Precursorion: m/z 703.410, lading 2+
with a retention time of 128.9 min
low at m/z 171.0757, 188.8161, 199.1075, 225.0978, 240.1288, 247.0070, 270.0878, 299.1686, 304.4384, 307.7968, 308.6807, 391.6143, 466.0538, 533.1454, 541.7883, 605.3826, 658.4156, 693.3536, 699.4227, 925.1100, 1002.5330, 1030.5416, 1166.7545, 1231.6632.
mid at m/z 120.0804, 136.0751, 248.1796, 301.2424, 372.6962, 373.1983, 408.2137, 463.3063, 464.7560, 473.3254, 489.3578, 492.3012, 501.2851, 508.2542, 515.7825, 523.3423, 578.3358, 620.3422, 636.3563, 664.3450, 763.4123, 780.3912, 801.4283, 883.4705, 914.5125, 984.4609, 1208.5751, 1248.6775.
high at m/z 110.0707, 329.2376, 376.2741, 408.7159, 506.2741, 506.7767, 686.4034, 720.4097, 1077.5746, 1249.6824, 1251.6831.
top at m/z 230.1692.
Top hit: [+229.1629]-VYLDYFK[+229.1629] (prob. 0.99)
Elemental formula: C64[13C]8H106N10[15N]2O16
Calculated monoisotopic mass: 1404.8059 Da
Share of listed intensity explained: 38%
Cleavages seen: 6 of 6
Source protein: Nicotinamide N-methyltransferase (NNMT, A0ABI7ZDY4)
Position in protein: 20-26
Species: Felis catus
Specificity: one end was not made by the enzyme
Residues whose order the peaks leave open: none
Peaks accounted for: immonium F = 120.0804, immonium Y = 136.0751, tag ion = 230.1692, a1 = 301.2424, b1 = 329.2376, y1 = 376.2741, b2 = 492.3012, y2 = 523.3423, b3 = 605.3826, y3 = 686.4034, b4 = 720.4097, y4 = 801.4283, b5 = 883.4705, y5 = 914.5125, b6 = 1030.5416, y6 = 1077.5746

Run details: Sample organism: Felis catus. Recorded for this sample: material: kidney medulla. Proteins were proteolysed with trypsin. Instrument of acquisition: Orbitrap Fusion Lumos.